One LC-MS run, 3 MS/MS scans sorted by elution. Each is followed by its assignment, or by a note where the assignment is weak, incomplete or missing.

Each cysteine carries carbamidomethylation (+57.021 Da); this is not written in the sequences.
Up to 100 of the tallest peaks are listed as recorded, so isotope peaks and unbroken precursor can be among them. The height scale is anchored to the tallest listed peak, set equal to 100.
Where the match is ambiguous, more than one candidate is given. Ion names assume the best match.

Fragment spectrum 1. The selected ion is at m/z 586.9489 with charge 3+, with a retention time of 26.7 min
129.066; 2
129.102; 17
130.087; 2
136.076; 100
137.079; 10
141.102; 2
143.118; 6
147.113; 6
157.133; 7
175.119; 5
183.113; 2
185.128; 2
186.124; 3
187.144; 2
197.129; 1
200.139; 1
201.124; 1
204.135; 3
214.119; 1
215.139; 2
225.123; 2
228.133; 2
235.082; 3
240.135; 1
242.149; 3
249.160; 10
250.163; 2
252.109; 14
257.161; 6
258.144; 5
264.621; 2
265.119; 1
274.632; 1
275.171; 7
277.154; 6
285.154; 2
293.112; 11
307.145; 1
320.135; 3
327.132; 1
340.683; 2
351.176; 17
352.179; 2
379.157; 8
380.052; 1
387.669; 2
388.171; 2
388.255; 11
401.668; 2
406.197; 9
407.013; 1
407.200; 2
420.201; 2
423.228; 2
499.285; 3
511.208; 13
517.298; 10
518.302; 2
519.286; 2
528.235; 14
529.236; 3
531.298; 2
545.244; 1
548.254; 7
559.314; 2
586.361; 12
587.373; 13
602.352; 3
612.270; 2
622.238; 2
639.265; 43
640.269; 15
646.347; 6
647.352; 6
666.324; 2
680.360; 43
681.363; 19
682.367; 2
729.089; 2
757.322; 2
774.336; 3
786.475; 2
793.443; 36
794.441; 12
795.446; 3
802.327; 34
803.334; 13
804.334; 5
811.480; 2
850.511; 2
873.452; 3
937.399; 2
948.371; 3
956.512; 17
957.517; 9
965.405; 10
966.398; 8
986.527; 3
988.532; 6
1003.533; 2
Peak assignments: 147.113 y1 +K; 275.171 y2 +Q; 388.255 y3 +L; 517.298 y4 +E; 680.360 y5 +Y; 340.683 y5++; 793.443 y6 +I; 956.512 y7 +Y; 252.109 b2 +NH; 351.176 b3 +V; 511.208 b4 +C; 639.265 b5 +Q; 320.135 b5++; 802.327 b6 +Y; 401.668 b6++; 129.102 y1-H2O; 130.087 y1-NH3; 257.161 y2-H2O; 258.144 y2-NH3; 499.285 y4-H2O; 235.082 b2-NH3; 622.238 b5-NH3; 948.371 b7-NH3; 612.270 b9-H2O++; 774.336 a6; 242.149 internal LQ; 249.160 internal YI-CO; 265.119 internal YE-CO; 277.154 internal YI; 293.112 internal YE; 327.132 internal YY; 406.197 internal IYE; 136.076 Y immonium; 137.079 Y immonium isotope; 250.163 internal YI-CO isotope; 352.179 b3 isotope; 407.200 internal IYE isotope; 518.302 y4 isotope; 640.269 b5 isotope; 681.363 y5 isotope; 682.367 y5 2nd isotope; 794.441 y6 isotope; 795.446 y6 2nd isotope; 803.334 b6 isotope; 804.334 b6 2nd isotope; 957.517 y7 isotope
ID: NHVCQYYIYELQK as its M+1 isotope (0.90)
Theoretical neutral mass: 1756.8243 Da; Bonds covered: 11 of 12

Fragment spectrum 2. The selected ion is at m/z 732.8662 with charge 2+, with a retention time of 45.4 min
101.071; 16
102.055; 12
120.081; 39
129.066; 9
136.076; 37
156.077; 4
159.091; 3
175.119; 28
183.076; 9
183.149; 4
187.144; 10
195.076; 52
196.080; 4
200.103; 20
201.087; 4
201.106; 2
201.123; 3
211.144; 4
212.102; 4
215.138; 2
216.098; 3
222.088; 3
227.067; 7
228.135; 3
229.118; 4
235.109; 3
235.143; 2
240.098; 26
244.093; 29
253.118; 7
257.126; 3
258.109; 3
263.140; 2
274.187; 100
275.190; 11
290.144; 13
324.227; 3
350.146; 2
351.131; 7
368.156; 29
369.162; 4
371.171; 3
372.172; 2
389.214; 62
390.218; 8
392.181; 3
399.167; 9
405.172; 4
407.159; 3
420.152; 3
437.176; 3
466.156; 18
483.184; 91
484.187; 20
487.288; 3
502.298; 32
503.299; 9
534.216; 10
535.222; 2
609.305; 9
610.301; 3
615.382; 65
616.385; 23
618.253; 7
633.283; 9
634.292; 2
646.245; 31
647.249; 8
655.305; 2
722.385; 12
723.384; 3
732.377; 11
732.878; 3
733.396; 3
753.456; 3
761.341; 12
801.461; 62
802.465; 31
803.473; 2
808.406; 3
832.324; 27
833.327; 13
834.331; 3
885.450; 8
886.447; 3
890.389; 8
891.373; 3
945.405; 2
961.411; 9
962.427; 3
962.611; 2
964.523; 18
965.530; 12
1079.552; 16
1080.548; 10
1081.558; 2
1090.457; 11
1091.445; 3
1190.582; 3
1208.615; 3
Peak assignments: 175.119 y1 +R; 274.187 y2 +V; 389.214 y3 +D; 502.298 y4 +I; 615.382 y5 +L; 801.461 y6 +W; 964.523 y7 +Y; 1079.552 y8 +D; 257.126 b2 +QQ; 962.427 b7; 1190.582 y9-NH3; 240.098 b2-NH3; 368.156 b3-NH3; 483.184 b4-NH3; 646.245 b5-NH3; 832.324 b6-NH3; 945.405 b7-NH3; 101.071 a1; 201.123 internal ID-CO; 216.098 internal QD-CO; 229.118 internal ID; 244.093 internal QD; 407.159 internal QDY; 136.076 Y immonium; 159.091 W immonium; 275.190 y2 isotope; 369.162 b3-NH3 isotope; 390.218 y3 isotope; 484.187 b4-NH3 isotope; 503.299 y4 isotope; 616.385 y5 isotope; 647.249 b5-NH3 isotope; 802.465 y6 isotope; 803.473 y6 2nd isotope; 833.327 b6-NH3 isotope; 834.331 b6-NH3 2nd isotope; 965.530 y7 isotope; 1080.548 y8 isotope; 1081.558 y8 2nd isotope
ID: QQQDYWLIDVR as its M+1 isotope (0.80) or Q[Deamidated]QQDYWLIDVR (0.05)

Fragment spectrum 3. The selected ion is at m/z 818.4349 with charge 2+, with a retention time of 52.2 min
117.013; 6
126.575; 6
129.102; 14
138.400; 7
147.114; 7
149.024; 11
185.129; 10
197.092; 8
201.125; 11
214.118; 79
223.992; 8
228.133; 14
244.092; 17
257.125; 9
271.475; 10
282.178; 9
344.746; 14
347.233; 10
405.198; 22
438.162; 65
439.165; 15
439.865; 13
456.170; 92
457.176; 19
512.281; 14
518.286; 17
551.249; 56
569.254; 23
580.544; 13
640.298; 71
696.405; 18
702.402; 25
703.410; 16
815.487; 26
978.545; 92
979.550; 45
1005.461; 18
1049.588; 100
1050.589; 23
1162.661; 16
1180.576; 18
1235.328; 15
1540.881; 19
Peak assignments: 147.114 y1 +K; 405.198 y3 +EE; 518.286 y4 +L; 702.402 y6 +AL; 815.487 y7 +I; 978.545 y8 +Y; 1049.588 y9 +A; 1162.661 y10 +L; 257.125 b3 +QGA; 129.102 y1-H2O; 456.170 b5-NH3; 569.254 b6-NH3; 640.298 b7-NH3; 185.129 internal LA; 244.092 internal GAD; 457.176 b5-NH3 isotope; 703.410 y6 isotope; 979.550 y8 isotope; 1050.589 y9 isotope
ID: QGADTLAYIALLEEK as its M+1 isotope (0.90)
Theoretical neutral mass: 1633.8563 Da; Bonds covered: 9 of 14

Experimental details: Sample species: Homo sapiens. The sample: run type: fraction series; strain: MHCC97H; material: cells; health: hepatocellular carcinoma; method: Q Exactive, data-dependent LC-MS/MS; fraction: fraction 6. Peptides were fragmented with HCD.